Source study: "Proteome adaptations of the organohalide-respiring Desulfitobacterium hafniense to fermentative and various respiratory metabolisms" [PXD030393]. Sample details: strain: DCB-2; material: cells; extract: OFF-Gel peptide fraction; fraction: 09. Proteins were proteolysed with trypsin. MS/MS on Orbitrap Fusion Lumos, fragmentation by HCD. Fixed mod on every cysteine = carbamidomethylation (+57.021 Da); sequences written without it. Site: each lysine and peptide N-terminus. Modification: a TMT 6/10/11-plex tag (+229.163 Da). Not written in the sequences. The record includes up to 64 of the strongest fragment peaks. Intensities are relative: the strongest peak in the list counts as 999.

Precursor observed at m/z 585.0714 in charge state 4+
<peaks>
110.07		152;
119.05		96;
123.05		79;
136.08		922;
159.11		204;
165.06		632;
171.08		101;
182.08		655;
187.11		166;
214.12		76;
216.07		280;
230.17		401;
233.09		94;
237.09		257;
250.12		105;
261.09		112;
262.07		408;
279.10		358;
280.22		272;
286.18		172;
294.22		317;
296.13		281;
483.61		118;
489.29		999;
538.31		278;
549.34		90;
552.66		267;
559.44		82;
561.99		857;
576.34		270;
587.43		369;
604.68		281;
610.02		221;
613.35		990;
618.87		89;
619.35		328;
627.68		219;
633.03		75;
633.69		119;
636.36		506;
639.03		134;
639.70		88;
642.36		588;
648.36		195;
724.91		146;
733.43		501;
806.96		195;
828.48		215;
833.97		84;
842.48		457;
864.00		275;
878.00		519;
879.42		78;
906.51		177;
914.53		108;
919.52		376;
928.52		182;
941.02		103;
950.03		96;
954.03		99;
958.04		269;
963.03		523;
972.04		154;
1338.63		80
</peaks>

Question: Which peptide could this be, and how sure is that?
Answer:
#1 KPFHERPDFAATSVNY (firm)

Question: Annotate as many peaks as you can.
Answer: 110.07 imm H, 136.08 imm Y, 159.11 int(SV-CO), 182.08 y1, 187.11 int(SV), 214.12 int(VN), 230.17 tag ion, 279.10 y2-NH3, 294.22 b1^2, 296.13 y2, 489.29 b8^3, 538.31 b9^3, 549.34 b5^2, 559.44 a1, 561.99 b10^3, 587.43 b1, 618.87 b6-NH3^2, 619.35 b12^3, 648.36 b13^3, 724.91 b8-NH3^2, 733.43 b8^2, 806.96 b9^2, 833.97 b10-NH3^2, 842.48 b10^2, 878.00 b11^2, 919.52 b12-H2O^2, 928.52 b12^2, 963.03 b13-H2O^2, 972.04 b13^2

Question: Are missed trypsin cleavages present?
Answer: No, none.

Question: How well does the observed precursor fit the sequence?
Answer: The calculated value is m/z 585.0653, and the resulting error is +10.5 ppm.